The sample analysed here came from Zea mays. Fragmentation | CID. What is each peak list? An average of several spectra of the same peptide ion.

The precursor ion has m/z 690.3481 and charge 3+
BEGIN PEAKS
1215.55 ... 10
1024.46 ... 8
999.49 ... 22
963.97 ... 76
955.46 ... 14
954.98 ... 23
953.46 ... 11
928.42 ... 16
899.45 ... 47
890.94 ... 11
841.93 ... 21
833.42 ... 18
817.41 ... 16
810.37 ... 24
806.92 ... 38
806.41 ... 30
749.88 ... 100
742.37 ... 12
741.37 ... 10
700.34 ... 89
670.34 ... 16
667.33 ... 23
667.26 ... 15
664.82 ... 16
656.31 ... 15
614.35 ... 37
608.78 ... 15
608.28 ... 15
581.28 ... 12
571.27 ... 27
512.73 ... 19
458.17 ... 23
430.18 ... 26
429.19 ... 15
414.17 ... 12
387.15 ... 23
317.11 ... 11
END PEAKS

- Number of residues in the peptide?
  19 amino acid residues.

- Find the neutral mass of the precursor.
  Computed: 2068.022 Da. Method: (m/z − 1.00728) × 3.

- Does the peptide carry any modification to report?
  No, there is none to report.

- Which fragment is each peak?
  614.35 is y5, 953.46 is y8 +HSD, 1215.55 is y10 +FD, 608.28 is y10++, 664.82 is y11++ +L, 700.34 is y12++ +A, 749.88 is y13++ +V, 806.41 is y14++ +L, 841.93 is y15++ +A, 899.45 is y16++ +D, 963.97 is y17++ +E, 999.49 is y18++ +A, 387.15 is b4, 458.17 is b5 +A, 571.27 is b6 +L, 670.34 is b7 +V, 741.37 is b8 +A, 656.31 is y11-NH3++, 833.42 is y15-NH3++, 890.94 is y16-NH3++, 954.98 is y17-H2O++, 955.46 is y17-NH3++, 430.18 is a5, 429.19 is EDAL internal, 608.78 is y10++ isotope, 806.92 is y14++ isotope

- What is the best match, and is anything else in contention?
    AAEDALVALFDHSDPTLQR	very high, 99%

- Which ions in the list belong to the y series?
  y5, y8, y10, y11, y12, y13, y14, y15, y16, y17 and y18.